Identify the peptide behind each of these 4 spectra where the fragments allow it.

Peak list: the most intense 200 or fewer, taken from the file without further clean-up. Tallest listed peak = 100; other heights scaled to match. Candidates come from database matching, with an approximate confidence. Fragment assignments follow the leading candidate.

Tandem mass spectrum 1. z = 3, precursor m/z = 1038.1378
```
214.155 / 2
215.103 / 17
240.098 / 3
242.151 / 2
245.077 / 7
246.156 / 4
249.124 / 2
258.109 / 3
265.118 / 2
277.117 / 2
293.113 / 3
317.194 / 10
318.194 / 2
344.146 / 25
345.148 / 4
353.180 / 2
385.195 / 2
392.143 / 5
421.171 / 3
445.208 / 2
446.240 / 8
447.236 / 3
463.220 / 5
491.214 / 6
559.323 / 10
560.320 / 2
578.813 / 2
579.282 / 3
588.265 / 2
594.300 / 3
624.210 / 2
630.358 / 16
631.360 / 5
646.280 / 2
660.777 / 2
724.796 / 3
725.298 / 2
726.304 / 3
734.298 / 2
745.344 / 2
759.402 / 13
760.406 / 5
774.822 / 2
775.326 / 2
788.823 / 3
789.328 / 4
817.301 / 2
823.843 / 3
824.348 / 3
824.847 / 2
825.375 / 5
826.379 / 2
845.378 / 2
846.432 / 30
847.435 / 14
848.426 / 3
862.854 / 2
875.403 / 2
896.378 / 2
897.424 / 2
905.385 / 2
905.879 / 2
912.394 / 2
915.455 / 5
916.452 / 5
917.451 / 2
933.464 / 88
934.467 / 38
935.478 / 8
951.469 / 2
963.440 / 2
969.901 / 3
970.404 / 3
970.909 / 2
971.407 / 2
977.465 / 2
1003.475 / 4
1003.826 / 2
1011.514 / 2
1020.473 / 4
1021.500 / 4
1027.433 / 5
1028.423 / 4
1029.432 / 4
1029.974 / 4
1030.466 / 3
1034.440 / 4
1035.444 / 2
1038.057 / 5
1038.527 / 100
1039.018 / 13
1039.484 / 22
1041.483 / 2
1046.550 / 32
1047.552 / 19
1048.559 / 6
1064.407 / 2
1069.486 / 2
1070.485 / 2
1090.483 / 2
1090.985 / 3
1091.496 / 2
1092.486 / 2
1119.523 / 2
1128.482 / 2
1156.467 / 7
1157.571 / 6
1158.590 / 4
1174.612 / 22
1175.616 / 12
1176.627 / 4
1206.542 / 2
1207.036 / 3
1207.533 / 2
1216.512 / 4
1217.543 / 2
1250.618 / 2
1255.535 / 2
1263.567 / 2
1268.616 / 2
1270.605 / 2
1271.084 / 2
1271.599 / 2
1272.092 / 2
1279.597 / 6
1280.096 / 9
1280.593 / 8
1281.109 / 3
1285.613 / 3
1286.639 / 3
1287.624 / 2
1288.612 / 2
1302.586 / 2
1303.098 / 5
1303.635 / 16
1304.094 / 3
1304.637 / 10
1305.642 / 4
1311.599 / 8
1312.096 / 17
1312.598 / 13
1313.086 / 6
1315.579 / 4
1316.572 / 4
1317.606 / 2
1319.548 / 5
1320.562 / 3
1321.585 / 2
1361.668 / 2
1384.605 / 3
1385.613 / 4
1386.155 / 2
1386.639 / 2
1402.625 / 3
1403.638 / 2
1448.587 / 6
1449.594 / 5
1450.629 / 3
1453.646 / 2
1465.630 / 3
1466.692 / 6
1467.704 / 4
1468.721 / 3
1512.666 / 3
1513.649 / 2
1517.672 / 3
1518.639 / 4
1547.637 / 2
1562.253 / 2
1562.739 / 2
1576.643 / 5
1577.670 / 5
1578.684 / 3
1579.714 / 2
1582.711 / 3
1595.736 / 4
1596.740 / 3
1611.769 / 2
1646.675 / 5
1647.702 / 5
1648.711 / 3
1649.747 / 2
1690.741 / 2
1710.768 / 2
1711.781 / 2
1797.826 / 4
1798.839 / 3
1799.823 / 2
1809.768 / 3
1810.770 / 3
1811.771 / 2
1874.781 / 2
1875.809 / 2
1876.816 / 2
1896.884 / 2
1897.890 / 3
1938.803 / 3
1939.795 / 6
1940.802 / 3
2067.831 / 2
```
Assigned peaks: 246.156: y(2); 317.194: y(3); 446.240: y(4); 559.323: y(5); 630.358: y(6); 759.402: y(7); 846.432: y(8); 933.464: y(9); 1046.550: y(10); 1174.612: y(11); 1303.635: y(12); 1466.692: y(13); 1595.736: y(14); 1710.768: y(15); 1797.826: y(16); 1896.884: y(17); 1090.985: y(19)++; 1119.523: y(20)++; 1206.542: y(21)++; 1311.599: y(23)++; 215.103: b(2); 344.146: b(3); 491.214: b(4); 588.265: b(5); 875.403: b(7); 1069.486: b(9); 1216.512: b(10); 1315.579: b(11); 1402.625: b(12); 1517.672: b(13); 1646.675: b(14); 823.843: b(14)++; 1809.768: b(15); 905.385: b(15)++; 1938.803: b(16); 969.901: b(16)++; 1090.483: b(18)++; 915.455: y(9)-H2O; 916.452: y(9)-NH3; 1157.571: y(11)-NH3; 578.813: y(11)-H2O++; 579.282: y(11)-NH3++; 1286.639: y(12)-NH3; 1279.597: y(23)-CH4SO++; 1302.586: y(23)-H2O++; 1303.098: y(23)-NH3++; 1384.605: b(12)-H2O; 1453.646: b(13)-CH4SO; 896.378: b(15)-H2O++; 463.220: a(4); 1041.483: a(9); 214.155: internal-QL-CO; 240.098: internal-EQ-H2O; 242.151: internal-QL; 245.077: internal-DE; 249.124: internal-EF-CO; 258.109: internal-EQ; 265.118: internal-EY-CO; 277.117: internal-EF; 293.113: internal-EY; 392.143: internal-DEF; 421.171: internal-YEQ; 726.304: internal-PLC(pam)GHM(ox); 318.194: y(3) isotope; 345.148: b(3) isotope; 631.360: y(6) isotope; 760.406: y(7) isotope; 824.348: b(14)++ isotope; 824.847: b(14)++ 2nd isotope; 847.435: y(8) isotope; 905.879: b(15)++ isotope; 917.451: y(9)-NH3 isotope; 934.467: y(9) isotope; 935.478: y(9) 2nd isotope; 970.404: b(16)++ isotope; 970.909: b(16)++ 2nd isotope; 971.407: b(16)++ 3rd isotope; 1047.552: y(10) isotope; 1048.559: y(10) 2nd isotope; 1070.485: b(9) isotope; 1175.616: y(11) isotope; 1176.627: y(11) 2nd isotope; 1207.036: y(21)++ isotope; 1207.533: y(21)++ 2nd isotope; 1280.096: y(23)-CH4SO++ isotope; 1280.593: y(23)-CH4SO++ 2nd isotope; 1304.637: y(12) isotope; 1305.642: y(12) 2nd isotope; 1312.096: y(23)++ isotope; 1312.598: y(23)++ 2nd isotope; 1316.572: b(11) isotope; 1385.613: b(12)-H2O isotope; 1403.638: b(12) isotope; 1467.704: y(13) isotope; 1596.740: y(14) isotope; 1711.781: y(15) isotope; 1798.839: y(16) isotope; 1810.770: b(15) isotope; 1811.771: b(15) 2nd isotope; 1897.890: y(17) isotope; 1939.795: b(16) isotope; 1940.802: b(16) 2nd isotope
Sequence: VDEFPLC(pam)GHM(ox)VSDEYEQLSSEALEAAR (moderate, 70%); alternatively none of these (very weak, 30%)
Neutral mass: 3111.392 Da

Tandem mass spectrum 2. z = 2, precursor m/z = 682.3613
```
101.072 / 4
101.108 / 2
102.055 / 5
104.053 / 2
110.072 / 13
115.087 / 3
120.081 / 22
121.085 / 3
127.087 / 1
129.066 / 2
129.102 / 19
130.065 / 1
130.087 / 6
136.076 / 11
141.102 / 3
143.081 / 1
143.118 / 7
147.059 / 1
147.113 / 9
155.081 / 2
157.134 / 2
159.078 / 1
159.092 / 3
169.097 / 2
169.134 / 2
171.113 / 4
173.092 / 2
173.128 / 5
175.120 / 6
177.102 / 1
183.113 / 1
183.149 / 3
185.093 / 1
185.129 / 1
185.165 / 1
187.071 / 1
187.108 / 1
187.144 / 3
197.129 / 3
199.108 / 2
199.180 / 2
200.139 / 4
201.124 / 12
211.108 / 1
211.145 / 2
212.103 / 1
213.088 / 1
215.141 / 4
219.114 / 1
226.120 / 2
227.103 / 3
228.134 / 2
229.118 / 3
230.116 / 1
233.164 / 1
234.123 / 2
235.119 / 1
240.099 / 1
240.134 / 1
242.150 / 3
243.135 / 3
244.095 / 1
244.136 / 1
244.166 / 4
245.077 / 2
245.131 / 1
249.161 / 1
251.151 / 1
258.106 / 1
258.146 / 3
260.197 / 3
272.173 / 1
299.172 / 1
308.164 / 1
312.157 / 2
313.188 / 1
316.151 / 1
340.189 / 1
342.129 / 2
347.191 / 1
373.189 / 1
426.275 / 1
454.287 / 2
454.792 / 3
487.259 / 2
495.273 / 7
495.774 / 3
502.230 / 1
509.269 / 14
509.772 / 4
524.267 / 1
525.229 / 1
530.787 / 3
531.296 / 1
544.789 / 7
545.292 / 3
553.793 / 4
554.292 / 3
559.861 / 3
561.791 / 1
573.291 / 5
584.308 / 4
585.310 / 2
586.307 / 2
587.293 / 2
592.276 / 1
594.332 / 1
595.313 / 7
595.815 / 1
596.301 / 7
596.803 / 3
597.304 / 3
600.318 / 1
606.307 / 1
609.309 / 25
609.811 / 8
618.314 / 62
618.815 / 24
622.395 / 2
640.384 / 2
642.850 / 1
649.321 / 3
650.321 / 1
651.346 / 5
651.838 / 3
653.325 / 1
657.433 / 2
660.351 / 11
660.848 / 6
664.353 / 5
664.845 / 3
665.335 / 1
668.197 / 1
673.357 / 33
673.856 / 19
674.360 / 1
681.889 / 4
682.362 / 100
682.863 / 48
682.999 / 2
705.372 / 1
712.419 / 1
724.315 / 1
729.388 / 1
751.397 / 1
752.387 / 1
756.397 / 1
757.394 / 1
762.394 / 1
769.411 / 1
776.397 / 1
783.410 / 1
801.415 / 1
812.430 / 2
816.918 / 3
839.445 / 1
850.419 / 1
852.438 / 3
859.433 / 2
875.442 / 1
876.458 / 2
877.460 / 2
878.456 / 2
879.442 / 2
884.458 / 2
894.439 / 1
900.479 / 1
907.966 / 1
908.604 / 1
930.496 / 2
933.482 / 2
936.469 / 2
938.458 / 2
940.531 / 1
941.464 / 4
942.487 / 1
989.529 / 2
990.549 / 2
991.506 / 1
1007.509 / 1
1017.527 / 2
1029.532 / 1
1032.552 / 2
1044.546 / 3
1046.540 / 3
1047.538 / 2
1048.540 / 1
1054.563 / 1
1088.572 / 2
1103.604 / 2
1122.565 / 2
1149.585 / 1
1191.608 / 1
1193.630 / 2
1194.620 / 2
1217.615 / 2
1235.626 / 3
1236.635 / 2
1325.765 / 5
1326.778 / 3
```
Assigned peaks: no assignments
Sequence: none found
Neutral mass: 1362.708 Da

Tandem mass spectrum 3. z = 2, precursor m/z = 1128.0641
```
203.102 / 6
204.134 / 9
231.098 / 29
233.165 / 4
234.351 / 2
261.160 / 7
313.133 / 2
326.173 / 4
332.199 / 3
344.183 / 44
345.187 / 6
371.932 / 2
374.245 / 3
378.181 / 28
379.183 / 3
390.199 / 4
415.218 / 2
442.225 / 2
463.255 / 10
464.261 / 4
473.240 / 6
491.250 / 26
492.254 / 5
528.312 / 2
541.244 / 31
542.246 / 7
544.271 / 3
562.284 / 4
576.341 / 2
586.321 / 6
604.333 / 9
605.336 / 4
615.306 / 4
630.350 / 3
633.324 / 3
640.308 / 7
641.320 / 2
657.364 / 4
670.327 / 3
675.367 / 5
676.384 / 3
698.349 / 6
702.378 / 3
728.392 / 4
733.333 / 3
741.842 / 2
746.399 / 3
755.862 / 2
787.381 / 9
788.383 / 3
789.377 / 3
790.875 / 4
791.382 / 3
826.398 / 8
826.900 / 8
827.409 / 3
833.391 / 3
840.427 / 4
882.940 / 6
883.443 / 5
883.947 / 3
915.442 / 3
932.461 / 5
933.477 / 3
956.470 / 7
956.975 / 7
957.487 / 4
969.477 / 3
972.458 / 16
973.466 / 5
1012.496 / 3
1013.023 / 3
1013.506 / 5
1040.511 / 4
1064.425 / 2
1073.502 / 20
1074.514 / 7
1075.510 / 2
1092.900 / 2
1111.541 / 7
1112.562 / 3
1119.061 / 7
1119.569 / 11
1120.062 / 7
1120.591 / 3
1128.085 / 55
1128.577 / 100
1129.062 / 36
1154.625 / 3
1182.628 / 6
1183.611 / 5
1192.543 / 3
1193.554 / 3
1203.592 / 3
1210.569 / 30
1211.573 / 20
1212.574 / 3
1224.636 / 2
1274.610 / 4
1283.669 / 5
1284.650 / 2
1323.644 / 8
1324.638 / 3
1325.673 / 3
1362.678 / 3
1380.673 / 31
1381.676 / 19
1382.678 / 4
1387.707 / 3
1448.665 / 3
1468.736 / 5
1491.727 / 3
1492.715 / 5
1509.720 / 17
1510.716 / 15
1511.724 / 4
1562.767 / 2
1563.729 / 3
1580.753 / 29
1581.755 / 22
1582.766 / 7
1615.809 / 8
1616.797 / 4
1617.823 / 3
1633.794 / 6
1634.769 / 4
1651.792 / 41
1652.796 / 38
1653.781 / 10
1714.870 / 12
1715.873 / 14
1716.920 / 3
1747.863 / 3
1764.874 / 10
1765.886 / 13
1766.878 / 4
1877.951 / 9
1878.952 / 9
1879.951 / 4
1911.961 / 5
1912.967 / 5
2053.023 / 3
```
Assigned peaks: 204.134: y(2); 378.181: y(3); 541.244: y(4); 640.308: y(5); 787.381: y(6); 915.442: y(7); 972.458: y(8); 1073.502: y(9); 1210.569: y(10); 1323.644: y(11); 1380.673: y(12); 1509.720: y(13); 1580.753: y(14); 790.875: y(14)++; 1651.792: y(15); 826.398: y(15)++; 1764.874: y(16); 882.940: y(16)++; 1911.961: y(17); 956.470: y(17)++; 1013.023: y(18)++; 231.098: b(2); 344.183: b(3); 491.250: b(4); 604.333: b(5); 675.367: b(6); 746.399: b(7); 932.461: b(9); 1182.628: b(11); 1283.669: b(12); 1468.736: b(14); 1615.809: b(15); 1714.870: b(16); 1877.951: b(17); 1192.543: y(10)-H2O; 1193.554: y(10)-NH3; 1362.678: y(12)-H2O; 1491.727: y(13)-H2O; 1492.715: y(13)-NH3; 1562.767: y(14)-H2O; 1563.729: y(14)-NH3; 1633.794: y(15)-H2O; 1634.769: y(15)-NH3; 1747.863: y(16)-NH3; 326.173: b(3)-H2O; 473.240: b(4)-H2O; 586.321: b(5)-H2O; 657.364: b(6)-H2O; 728.392: b(7)-H2O; 633.324: b(12)-H2O++; 203.102: a(2); 463.255: a(4); 576.341: a(5); 1154.625: a(11); 1119.061: precursor-H2O++; 1119.569: precursor-NH3++; 233.165: internal-LF-CO; 261.160: internal-LF; 332.199: internal-FIA; 374.245: internal-LFI; 345.187: b(3) isotope; 379.183: y(3) isotope; 464.261: a(4) isotope; 492.254: b(4) isotope; 542.246: y(4) isotope; 605.336: b(5) isotope; 788.383: y(6) isotope; 791.382: y(14)++ isotope; 826.900: y(15)++ isotope; 883.443: y(16)++ isotope; 883.947: y(16)++ 2nd isotope; 956.975: y(17)++ isotope; 973.466: y(8) isotope; 1074.514: y(9) isotope; 1075.510: y(9) 2nd isotope; 1120.062: precursor-NH3++ isotope; 1211.573: y(10) isotope; 1212.574: y(10) 2nd isotope; 1324.638: y(11) isotope; 1381.676: y(12) isotope; 1382.678: y(12) 2nd isotope; 1510.716: y(13) isotope; 1511.724: y(13) 2nd isotope; 1581.755: y(14) isotope; 1582.766: y(14) 2nd isotope; 1652.796: y(15) isotope; 1715.873: b(16) isotope; 1765.886: y(16) isotope; 1766.878: y(16) 2nd isotope; 1878.952: b(17) isotope; 1879.951: b(17) 2nd isotope; 1912.967: y(17) isotope
Sequence: TELFIAAEGIHTGQFVYC(pam)GK (strong, 90%)
Chemical formula: C103H155N25O30S | Source protein: Large ribosomal subunit protein uL2 (RPL8, P62917) | Residues: 73-92 | Taxon: Homo sapiens | Neutral mass: 2254.114 Da

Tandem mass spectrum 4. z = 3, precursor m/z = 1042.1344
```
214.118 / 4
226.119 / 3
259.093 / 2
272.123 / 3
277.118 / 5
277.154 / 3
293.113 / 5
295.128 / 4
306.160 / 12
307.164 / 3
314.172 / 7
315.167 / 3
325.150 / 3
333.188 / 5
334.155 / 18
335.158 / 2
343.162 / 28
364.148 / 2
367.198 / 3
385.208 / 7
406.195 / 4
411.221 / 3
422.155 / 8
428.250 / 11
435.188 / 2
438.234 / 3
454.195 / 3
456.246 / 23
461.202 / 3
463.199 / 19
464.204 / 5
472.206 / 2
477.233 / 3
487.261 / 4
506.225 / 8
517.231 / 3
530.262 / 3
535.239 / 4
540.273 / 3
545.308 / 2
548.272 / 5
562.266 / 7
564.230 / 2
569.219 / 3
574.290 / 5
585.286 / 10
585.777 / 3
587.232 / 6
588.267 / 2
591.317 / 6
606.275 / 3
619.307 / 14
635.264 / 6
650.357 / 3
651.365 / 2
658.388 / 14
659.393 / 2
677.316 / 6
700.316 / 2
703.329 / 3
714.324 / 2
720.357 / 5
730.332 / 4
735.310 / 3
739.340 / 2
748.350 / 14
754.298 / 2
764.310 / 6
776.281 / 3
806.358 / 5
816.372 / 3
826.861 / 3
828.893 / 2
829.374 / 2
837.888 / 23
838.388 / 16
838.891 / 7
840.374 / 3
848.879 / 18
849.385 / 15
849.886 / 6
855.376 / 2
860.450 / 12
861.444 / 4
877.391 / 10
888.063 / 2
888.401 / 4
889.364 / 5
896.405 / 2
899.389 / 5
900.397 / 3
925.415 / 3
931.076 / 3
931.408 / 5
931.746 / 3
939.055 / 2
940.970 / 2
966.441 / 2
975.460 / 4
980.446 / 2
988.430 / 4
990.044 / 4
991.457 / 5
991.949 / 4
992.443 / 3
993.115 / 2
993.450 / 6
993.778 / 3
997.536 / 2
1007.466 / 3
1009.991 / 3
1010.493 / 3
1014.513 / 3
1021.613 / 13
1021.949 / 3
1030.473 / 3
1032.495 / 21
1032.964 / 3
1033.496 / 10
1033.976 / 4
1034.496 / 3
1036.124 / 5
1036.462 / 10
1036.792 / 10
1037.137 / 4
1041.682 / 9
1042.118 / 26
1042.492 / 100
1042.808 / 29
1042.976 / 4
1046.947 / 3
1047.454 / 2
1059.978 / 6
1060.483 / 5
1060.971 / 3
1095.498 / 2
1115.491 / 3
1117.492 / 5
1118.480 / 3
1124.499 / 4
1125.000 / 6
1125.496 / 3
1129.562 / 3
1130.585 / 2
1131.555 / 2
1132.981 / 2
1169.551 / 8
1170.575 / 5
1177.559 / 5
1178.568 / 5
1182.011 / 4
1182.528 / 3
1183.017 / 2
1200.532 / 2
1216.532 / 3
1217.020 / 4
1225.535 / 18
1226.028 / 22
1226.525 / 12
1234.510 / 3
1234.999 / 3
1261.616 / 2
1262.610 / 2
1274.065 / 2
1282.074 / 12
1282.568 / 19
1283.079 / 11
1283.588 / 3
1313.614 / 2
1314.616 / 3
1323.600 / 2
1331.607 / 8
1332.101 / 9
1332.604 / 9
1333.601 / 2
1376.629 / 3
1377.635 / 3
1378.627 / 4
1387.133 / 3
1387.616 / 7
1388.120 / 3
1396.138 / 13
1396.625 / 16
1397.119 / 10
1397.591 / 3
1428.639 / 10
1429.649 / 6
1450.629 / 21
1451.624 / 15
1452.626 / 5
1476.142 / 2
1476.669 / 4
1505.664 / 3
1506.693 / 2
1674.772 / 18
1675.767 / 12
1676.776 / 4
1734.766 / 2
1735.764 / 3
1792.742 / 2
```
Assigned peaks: 545.308: y(4); 658.388: y(5); 860.450: y(7); 1032.495: y(9); 1169.551: y(10); 585.286: y(10)++; 1476.669: y(13); 1674.772: y(15); 837.888: y(15)++; 991.457: y(18)++; 1059.978: y(19)++; 1124.499: y(20)++; 1182.011: y(21)++; 1225.535: y(22)++; 1282.074: y(23)++; 1331.607: y(24)++; 1396.138: y(25)++; 993.115: y(26)+++; 334.155: b(2); 463.199: b(3); 562.266: b(4); 1200.532: b(10); 1313.614: b(11); 1450.629: b(12); 1046.947: b(18)++; 1132.981: b(20)++; 1314.616: y(11)-H2O; 730.332: y(13)-NH3++; 828.893: y(15)-H2O++; 829.374: y(15)-NH3++; 1115.491: y(20)-H2O++; 1216.532: y(22)-H2O++; 1387.133: y(25)-H2O++; 1387.616: y(25)-NH3++; 988.430: b(8)-H2O; 1182.528: b(10)-H2O; 306.160: a(2); 1036.124: precursor-H2O+++; 343.162: internal-PTGS; 506.225: internal-PTGSY; 307.164: a(2) isotope; 335.158: b(2) isotope; 464.204: b(3) isotope; 659.393: y(5) isotope; 838.388: y(15)++ isotope; 838.891: y(15)++ 2nd isotope; 993.450: y(26)+++ isotope; 993.778: y(26)+++ 2nd isotope; 1033.496: y(9) isotope; 1034.496: y(9) 2nd isotope; 1036.462: precursor-H2O+++ isotope; 1036.792: precursor-H2O+++ 2nd isotope; 1047.454: b(18)++ isotope; 1060.483: y(19)++ isotope; 1125.000: y(20)++ isotope; 1125.496: y(20)++ 2nd isotope; 1226.028: y(22)++ isotope; 1226.525: y(22)++ 2nd isotope; 1282.568: y(23)++ isotope; 1283.079: y(23)++ 2nd isotope; 1283.588: y(23)++ 3rd isotope; 1332.101: y(24)++ isotope; 1332.604: y(24)++ 2nd isotope; 1388.120: y(25)-NH3++ isotope; 1451.624: b(12) isotope; 1452.626: b(12) 2nd isotope; 1675.767: y(15) isotope; 1676.776: y(15) 2nd isotope
Sequence: FWEVISDEHGIDPTGSYHGDSDLQLER + a sodium ion in place of a proton (+21.982 Da) (site open) (strong, 90%)
Neutral mass: 3123.381 Da

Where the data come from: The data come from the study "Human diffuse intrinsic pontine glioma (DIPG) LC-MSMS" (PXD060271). Taxon: Homo sapiens. Whole cell lysates pulled down with anti-Flag affinity gel; eluates run on SDS-PAGE, Coomassie-stained, all bands excised and in-gel digested; LC-MS/MS on Q Exactive HF; proteins searched against human UniProt at 1% FDR. Recorded for this sample: material: cells; extract: anti-Flag immunoprecipitation. The digest was prepared with trypsin. The instrument was Q Exactive HF, and the fragmentation method was HCD.